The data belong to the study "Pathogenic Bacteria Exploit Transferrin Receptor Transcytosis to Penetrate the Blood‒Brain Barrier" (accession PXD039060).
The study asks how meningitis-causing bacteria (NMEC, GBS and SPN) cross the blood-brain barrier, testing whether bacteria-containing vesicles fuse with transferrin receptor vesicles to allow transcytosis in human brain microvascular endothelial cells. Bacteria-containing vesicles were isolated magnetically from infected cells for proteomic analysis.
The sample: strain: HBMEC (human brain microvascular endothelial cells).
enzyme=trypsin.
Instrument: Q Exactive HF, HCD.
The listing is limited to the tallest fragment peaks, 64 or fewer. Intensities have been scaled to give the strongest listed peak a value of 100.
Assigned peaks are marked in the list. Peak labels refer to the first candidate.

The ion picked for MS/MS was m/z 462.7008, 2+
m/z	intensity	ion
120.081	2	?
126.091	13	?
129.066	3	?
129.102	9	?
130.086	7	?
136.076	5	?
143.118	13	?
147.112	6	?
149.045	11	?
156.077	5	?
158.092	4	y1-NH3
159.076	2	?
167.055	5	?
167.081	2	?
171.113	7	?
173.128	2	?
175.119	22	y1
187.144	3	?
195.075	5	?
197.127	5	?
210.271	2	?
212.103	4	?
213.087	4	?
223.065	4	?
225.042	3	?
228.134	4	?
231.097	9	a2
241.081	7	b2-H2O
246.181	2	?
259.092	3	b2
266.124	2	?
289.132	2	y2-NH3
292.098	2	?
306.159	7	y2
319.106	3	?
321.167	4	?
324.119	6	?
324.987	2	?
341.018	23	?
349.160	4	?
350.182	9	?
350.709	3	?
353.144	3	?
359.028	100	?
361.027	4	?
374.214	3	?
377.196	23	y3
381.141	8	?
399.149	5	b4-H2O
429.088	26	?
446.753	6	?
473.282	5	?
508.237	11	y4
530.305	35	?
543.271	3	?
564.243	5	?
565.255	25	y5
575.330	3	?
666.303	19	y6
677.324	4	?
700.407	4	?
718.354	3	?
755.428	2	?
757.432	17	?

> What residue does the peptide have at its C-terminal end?
Arginine, symbol R.

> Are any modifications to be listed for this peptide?
No.

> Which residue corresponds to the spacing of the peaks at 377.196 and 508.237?
The gap is 131.041, which matches methionine (M), residue mass 131.040.

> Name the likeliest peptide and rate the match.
{"EETGMAMR": "99%"}

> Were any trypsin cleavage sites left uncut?
No.

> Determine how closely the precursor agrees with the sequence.
The computed m/z is 462.6993; the error is therefore +3.2 ppm.